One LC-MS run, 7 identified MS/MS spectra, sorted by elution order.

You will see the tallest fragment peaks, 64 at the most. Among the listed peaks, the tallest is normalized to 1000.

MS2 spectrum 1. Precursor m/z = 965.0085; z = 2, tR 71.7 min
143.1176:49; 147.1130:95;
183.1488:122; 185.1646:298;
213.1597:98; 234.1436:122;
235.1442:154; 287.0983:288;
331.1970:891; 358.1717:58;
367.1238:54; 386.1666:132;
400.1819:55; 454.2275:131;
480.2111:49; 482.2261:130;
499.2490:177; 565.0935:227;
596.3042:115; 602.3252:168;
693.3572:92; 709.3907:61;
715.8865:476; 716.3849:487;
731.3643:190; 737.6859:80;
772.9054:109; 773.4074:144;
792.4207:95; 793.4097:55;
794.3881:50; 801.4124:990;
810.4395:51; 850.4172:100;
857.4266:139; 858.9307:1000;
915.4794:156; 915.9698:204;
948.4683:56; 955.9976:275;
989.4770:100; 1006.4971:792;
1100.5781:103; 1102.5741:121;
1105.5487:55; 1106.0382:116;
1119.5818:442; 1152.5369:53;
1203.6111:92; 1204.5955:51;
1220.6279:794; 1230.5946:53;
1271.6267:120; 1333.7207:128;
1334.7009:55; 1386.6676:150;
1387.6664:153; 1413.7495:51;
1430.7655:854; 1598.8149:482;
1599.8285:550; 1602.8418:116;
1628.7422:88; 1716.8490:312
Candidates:
1. VIN(deam)GNPITIFQERDPSK	high
Mods: deamidation on N3 | Precursor error: +1.1 ppm | Organism: Homo sapiens
Ions assigned:
- y15^2, 858.9307
- y14^2, 801.4124
- y3, 331.1970
- y12, 1430.7655
- y10, 1220.6279
- y8, 1006.4971
- b14+i, 1599.8285
- y12^2+i, 716.3849
- b14, 1598.8149
- y12^2, 715.8865
- y9, 1119.5818
- y15, 1716.8490
- a2, 185.1646
- internal-N(deam)GN, 287.0983
- parent-18^2, 955.9976
- y6, 731.3643
- b5, 499.2490
- y5, 602.3252
- y16^2, 915.4794
- y13^2+i, 773.4074
- b5-17, 482.2261
- y11, 1333.7207
- y2, 234.1436
- b6, 596.3042
- y13^2, 772.9054
- y15-17^2, 850.4172
- y8-17, 989.4770
- b2, 213.1597
- y1, 147.1130
- b8-18, 792.4207
- y10-17, 1203.6111
- b7, 709.3907
- internal-IN(deam)GN, 400.1819
- b8-17, 793.4097
- b8, 810.4395
- y12-17, 1413.7495

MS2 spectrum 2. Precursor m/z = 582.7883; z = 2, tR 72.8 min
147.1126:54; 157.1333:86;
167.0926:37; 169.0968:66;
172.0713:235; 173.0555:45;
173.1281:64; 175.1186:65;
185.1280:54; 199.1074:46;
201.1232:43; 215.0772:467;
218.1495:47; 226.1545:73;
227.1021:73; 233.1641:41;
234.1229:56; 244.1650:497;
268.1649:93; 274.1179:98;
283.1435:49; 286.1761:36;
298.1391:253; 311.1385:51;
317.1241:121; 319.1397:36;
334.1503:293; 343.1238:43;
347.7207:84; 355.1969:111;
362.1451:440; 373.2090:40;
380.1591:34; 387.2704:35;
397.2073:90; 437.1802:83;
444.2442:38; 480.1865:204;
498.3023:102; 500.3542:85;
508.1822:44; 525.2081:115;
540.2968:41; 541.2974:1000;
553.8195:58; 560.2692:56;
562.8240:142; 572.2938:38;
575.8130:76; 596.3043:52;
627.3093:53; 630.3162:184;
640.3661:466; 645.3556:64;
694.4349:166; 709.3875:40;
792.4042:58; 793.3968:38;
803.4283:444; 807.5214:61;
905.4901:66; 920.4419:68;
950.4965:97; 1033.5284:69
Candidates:
1. (carb)-GNFYVPAEPK	high
Mods: carbamylation on the N-terminus | Precursor error: +0.8 ppm | Organism: Homo sapiens
Ions assigned:
- y5, 541.2974
- y2, 244.1650
- b2, 215.0772
- y6, 640.3661
- y7, 803.4283
- b3, 362.1451
- a3, 334.1503
- internal-PAE, 298.1391
- b4, 525.2081
- y3-18, 355.1969
- y8, 950.4965
- internal-VPA, 268.1649
- internal-VPAE, 397.2073
- y2-18, 226.1545
- internal-EP, 227.1021
- internal-PA, 169.0968
- y1, 147.1126
- internal-FY, 311.1385
- internal-FY-28, 283.1435
- internal-EP-28, 199.1074
- b4-17, 508.1822
- y3, 373.2090
- y4, 444.2442

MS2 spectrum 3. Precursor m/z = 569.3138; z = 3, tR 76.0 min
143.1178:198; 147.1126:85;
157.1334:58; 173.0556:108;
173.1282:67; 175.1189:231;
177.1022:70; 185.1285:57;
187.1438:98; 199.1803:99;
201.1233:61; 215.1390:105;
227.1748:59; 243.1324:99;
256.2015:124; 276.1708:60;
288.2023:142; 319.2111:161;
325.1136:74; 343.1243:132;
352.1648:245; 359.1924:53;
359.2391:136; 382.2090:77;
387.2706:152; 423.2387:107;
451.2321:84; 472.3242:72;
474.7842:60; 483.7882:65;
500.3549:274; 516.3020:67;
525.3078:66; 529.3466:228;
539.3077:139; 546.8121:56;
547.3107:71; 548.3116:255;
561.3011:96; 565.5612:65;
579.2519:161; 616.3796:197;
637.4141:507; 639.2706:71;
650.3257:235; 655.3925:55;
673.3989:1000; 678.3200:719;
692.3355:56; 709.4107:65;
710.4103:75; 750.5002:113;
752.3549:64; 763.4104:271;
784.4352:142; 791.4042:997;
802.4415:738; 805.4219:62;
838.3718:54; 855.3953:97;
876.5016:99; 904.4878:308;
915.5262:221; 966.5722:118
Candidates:
1. SRDYGVLLEGSGLALR	high
Mods: none | Precursor error: +2.2 ppm | Organism: Homo sapiens
Ions assigned:
- y7, 673.3989
- b7, 791.4042
- y8, 802.4415
- b6, 678.3200
- b8, 904.4878
- a7, 763.4104
- a6, 650.3257
- y1, 175.1189
- y5, 529.3466
- y9, 915.5262
- y6, 616.3796
- b5, 579.2519
- y8-18, 784.4352
- y2, 288.2023
- y3, 359.2391
- internal-LE-28, 215.1390
- internal-LL-28, 199.1803
- internal-LE, 243.1324
- y4, 472.3242
- internal-LL, 227.1748
- internal-LA-28, 157.1334
- internal-LA, 185.1285
- y7-18, 655.3925

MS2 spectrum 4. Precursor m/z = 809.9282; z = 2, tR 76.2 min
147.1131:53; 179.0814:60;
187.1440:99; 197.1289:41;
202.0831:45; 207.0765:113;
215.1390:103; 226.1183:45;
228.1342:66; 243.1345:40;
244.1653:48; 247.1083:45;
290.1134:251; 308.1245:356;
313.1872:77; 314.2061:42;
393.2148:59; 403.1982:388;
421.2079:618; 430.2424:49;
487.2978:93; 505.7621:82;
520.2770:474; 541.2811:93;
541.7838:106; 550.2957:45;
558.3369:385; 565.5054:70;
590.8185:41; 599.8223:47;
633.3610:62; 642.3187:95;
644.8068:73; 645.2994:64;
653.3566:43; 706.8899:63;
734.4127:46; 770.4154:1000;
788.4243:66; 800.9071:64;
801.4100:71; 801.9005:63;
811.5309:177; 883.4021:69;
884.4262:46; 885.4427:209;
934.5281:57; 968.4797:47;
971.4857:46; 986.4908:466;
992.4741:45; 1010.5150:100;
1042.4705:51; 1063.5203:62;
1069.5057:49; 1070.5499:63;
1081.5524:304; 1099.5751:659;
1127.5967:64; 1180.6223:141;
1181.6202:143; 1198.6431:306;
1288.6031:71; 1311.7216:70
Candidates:
1. (carb)-YTLVLTDPDAPSRK	high
Mods: carbamylation on the N-terminus | Precursor error: +3.5 ppm | Organism: Homo sapiens
Ions assigned:
- y7, 770.4154
- y10, 1099.5751
- b3, 421.2079
- b4, 520.2770
- y9, 986.4908
- b3-18, 403.1982
- y5, 558.3369
- b2, 308.1245
- y11, 1198.6431
- b2-18, 290.1134
- y8, 885.4427
- y11-17, 1181.6202
- y11-18, 1180.6223
- b1, 207.0765
- y10-18^2+i, 541.7838
- internal-TL, 215.1390
- internal-TL-28, 187.1440
- y10-18^2, 541.2811
- y4, 487.2978
- parent-17^2, 801.4100
- y12, 1311.7216
- y13^2, 706.8899
- b5, 633.3610
- a1, 179.0814
- a3, 393.2148
- y1, 147.1131
- y9-18, 968.4797
- y11^2, 599.8223
- b6, 734.4127
- y10^2, 550.2957
- internal-TLV, 314.2061
- y11-18^2, 590.8185
- internal-TL-18, 197.1289

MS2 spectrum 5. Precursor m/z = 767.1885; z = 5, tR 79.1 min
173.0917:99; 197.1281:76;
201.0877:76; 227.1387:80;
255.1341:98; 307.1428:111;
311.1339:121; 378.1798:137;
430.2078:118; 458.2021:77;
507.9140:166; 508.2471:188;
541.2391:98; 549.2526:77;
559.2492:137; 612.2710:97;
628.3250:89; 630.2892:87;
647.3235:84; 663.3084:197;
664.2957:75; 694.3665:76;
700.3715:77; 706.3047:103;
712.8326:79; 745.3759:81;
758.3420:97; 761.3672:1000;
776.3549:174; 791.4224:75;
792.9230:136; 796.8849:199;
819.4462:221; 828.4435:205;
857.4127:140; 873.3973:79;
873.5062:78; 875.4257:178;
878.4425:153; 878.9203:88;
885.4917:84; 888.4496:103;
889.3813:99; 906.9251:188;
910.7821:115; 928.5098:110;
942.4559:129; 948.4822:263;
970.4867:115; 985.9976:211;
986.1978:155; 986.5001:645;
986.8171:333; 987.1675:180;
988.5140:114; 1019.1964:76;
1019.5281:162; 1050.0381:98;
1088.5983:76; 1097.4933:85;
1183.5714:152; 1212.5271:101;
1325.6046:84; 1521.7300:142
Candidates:
1. EAAGFTAQVIILNHPGQISAGYAPVLDC(cam)HTAHIAC(cam)K with an M+1 precursor	fairly high
Mods: carbamidomethylation on C28 and carbamidomethylation on C35 | Organism: Homo sapiens
Ions assigned:
- y13^2, 761.3672
- y26^3, 948.4822
- y14^2, 796.8849
- y11^2, 663.3084
- y16^2, 906.9251
- y13^3+i, 508.2471
- b9, 875.4257
- b8, 776.3549
- y13^3, 507.9140
- y28^3+i, 1019.5281
- y22^2, 1183.5714
- y13, 1521.7300
- b9-18, 857.4127
- y3, 378.1798
- b6-18, 559.2492
- y17^2, 942.4559
- b4-18, 311.1339
- b10-18, 970.4867
- y25^3, 910.7821
- b10, 988.5140
- y2, 307.1428
- y10, 1212.5271
- a2, 173.0917
- b8-18, 758.3420
- y5, 628.3250
- b7-18, 630.2892
- y9, 1097.4933
- y11, 1325.6046
- y12^2, 712.8326
- b5-18, 458.2021
- y9^2, 549.2526
- b2, 201.0877
- y28^3, 1019.1964
- internal-PV, 197.1281

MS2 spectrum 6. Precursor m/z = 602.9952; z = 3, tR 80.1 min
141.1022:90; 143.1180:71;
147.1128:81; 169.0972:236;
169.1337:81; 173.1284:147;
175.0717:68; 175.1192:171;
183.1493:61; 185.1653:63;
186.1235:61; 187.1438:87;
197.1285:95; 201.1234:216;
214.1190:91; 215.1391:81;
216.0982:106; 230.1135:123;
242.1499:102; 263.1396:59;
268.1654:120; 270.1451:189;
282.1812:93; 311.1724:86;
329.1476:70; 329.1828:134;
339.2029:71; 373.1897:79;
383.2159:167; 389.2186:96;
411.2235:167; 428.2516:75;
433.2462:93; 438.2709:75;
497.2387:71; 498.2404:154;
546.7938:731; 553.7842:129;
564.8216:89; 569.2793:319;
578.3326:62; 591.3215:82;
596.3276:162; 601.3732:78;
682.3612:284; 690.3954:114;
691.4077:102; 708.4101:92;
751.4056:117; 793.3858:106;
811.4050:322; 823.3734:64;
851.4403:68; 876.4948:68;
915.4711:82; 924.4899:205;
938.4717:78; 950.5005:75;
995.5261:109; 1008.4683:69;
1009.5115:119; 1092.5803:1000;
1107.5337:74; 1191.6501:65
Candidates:
1. SSIQSIVPALEIAN(deam)AHR	high
Mods: deamidation on N14 | Precursor error: +0.1 ppm | Organism: Homo sapiens
Ions assigned:
- y10, 1092.5803
- y10^2, 546.7938
- y7, 811.4050
- y5, 569.2793
- y6, 682.3612
- internal-PA, 169.0972
- internal-SI, 201.1234
- y8, 924.4899
- b3-18, 270.1451
- y1, 175.1192
- y3, 383.2159
- internal-PALE, 411.2235
- y11^2, 596.3276
- y4, 498.2404
- internal-SI-28, 173.1284
- internal-SIQ, 329.1828
- internal-VPA, 268.1654
- y14-18^2, 751.4056
- y9, 995.5261
- internal-QS, 216.0982
- internal-IQ, 242.1499
- internal-VP, 197.1285
- internal-PAL, 282.1812
- internal-PA-28, 141.1022
- internal-SIQ-18, 311.1724
- internal-VP-28, 169.1337
- internal-QSIV, 428.2516
- b2, 175.0717
- y11, 1191.6501

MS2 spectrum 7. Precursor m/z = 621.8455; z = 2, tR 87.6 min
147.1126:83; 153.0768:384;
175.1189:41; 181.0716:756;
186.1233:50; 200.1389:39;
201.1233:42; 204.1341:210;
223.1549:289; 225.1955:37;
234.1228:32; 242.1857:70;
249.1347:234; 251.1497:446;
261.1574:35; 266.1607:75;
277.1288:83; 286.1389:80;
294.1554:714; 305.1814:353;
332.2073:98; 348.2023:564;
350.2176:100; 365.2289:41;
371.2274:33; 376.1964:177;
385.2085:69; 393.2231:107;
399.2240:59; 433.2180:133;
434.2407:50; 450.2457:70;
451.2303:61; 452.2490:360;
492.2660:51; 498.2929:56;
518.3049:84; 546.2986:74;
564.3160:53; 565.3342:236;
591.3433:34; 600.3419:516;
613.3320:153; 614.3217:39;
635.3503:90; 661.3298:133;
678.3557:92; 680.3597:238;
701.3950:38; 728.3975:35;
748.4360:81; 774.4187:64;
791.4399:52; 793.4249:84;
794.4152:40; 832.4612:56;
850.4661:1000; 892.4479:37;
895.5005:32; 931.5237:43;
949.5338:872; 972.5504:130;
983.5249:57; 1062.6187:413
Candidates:
1. (carb)-HLVGIDIFTGK	high
Mods: carbamylation on the N-terminus | Precursor error: -0.3 ppm
Ions assigned:
- y8, 850.4661
- y9, 949.5338
- b1, 181.0716
- b2, 294.1554
- y10, 1062.6187
- a1, 153.0768
- y4, 452.2490
- y3, 305.1814
- y6, 680.3597
- y5, 565.3342
- y2, 204.1341
- parent-17^2, 613.3320
- b3, 393.2231
- b6, 678.3557
- y1, 147.1126
- internal-GID, 286.1389
- a2, 266.1607
- b4, 450.2457
- internal-VGID, 385.2085
- internal-GIDI, 399.2240
- y8-18, 832.4612
- b7, 791.4399
- y4-18, 434.2407
- y2-18, 186.1233
- y9-18, 931.5237
- a3, 365.2289
- internal-IF, 261.1574

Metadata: Derived from Homo sapiens. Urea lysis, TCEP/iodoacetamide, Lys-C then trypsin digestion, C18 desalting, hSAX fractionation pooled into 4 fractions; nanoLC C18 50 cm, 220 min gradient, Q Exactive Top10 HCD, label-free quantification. Conditions of this sample: strain: NB4; material: cells; medium: RPMI-1640; method: label-free nanoLC-MS/MS, Q Exactive, Top10 HCD. Peptide fragmentation: HCD.